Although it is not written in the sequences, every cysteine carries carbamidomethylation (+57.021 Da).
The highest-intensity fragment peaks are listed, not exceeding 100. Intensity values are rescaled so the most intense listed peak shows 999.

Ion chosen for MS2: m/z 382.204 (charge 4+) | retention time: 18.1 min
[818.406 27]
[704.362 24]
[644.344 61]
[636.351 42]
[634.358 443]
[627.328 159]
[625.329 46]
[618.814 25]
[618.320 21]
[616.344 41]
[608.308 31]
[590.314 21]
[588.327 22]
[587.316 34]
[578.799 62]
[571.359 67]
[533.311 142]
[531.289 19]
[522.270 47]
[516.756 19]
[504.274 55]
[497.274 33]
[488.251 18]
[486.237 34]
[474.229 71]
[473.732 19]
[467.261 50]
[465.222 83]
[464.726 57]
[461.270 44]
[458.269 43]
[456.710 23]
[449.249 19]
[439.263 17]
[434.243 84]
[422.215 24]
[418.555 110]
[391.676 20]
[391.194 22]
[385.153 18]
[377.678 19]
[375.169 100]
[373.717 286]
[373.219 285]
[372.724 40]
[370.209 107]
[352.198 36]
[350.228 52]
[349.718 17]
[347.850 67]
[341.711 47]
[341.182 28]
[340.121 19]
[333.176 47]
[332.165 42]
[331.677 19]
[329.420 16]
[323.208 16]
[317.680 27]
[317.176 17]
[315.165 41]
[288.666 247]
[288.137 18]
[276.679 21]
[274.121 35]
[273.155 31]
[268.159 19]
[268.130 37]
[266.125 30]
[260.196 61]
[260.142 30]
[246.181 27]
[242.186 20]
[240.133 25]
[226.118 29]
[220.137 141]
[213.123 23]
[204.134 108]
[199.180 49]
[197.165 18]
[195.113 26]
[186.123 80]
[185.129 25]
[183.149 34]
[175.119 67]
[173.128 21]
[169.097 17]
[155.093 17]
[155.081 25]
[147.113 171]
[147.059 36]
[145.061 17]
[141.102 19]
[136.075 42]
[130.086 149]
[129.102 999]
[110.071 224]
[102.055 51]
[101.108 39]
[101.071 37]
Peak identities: y1 147.113, y2 204.134, y3 333.176, y4 461.270, y5 590.314, y6 704.362, y7 818.406, y8++ 473.732, y10++ 578.799, y11++ 627.328, y11+++ 418.555, b2 145.061, b3 273.155, b4 370.209, b5 467.261, y1-H2O 129.102, y1-NH3 130.086, y2-H2O 186.123, y3-H2O 315.165, y8-H2O++ 464.726, y8-NH3++ 465.222, y11-H2O++ 618.320, y11-NH3++ 618.814, b4-H2O 352.198, b5-H2O 449.249, a5 439.263, internal KPP 323.208, imm(Q) 101.071, imm(K) 101.108, imm(E) 102.055
Match: SGKPPLQNNEKEGK - 99%
Modifications: none | Calculated monoisotopic mass: 1524.7896 Da | Matched intensity: 40% | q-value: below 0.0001 | Source protein: ATP-binding cassette sub-family D member 3 (Abcd3, P55096) | Organism: Mus musculus | Observed mass: 1524.787 Da

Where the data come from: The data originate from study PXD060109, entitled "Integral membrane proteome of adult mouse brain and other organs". This sample is of Mus musculus origin. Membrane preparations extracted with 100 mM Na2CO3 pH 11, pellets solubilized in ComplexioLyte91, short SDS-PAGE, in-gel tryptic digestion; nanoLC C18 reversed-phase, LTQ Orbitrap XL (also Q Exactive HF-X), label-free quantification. The peptides result from digestion with trypsin.